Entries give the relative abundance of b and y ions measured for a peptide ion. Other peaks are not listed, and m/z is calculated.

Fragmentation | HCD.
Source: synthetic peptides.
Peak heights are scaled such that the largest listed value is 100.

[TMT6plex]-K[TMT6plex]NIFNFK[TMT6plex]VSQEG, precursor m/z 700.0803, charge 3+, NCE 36
294.218	19	b1²⁺
351.239	85	b2²⁺
407.781	100	b3²⁺
481.315	58	b4²⁺
538.337	77	b5²⁺
587.428	10	b1
611.871	15	b6²⁺
790.500	45	b7²⁺
840.034	15	b8²⁺
876.499	19	y6
883.550	16	b9²⁺
947.580	9	b10²⁺
1023.567	15	y7
1075.666	10	b5
1137.610	22	y8
1284.679	17	y9

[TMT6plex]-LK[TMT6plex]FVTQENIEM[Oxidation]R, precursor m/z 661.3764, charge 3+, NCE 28
175.119	26	y1
322.154	60	y2
343.254	12	b1
350.760	27	b2²⁺
424.294	43	b3²⁺
451.197	5	y3
468.216	2	y7²⁺
473.828	100	b4²⁺
518.740	2	y8²⁺
524.352	37	b5²⁺
564.281	3	y4
588.381	28	b6²⁺
652.903	40	b7²⁺
678.324	9	y5
700.512	1	b2
709.924	42	b8²⁺
766.466	24	b9²⁺
807.367	4	y6
820.437	5	y11²⁺
830.987	64	b10²⁺
847.581	1	b3
904.505	6	b11²⁺
935.425	4	y7
946.649	2	b4
1036.473	10	y8

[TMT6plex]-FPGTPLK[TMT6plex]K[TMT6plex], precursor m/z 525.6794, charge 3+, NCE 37
367.270	2	y2²⁺
376.276	10	y1
377.239	44	b1
472.339	23	y4²⁺
522.863	6	y5²⁺
531.313	2	b3
551.373	6	y6²⁺
599.900	100	y7²⁺
632.361	6	b4
733.534	2	y2
943.670	5	y4

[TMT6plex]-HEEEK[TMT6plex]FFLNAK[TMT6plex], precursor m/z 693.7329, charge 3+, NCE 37
367.229	46	b1
376.276	100	y1
447.313	38	y2
496.272	25	b2
556.311	42	b5²⁺
561.356	67	y3
625.314	19	b3
629.845	71	b6²⁺
663.421	28	y7²⁺
674.440	52	y4
703.379	43	b7²⁺
727.942	20	y8²⁺
754.357	22	b4
759.922	16	b8²⁺
792.464	30	y9²⁺
816.943	37	b9²⁺
821.508	43	y5
852.461	19	b10²⁺
856.985	45	y10²⁺
968.577	33	y6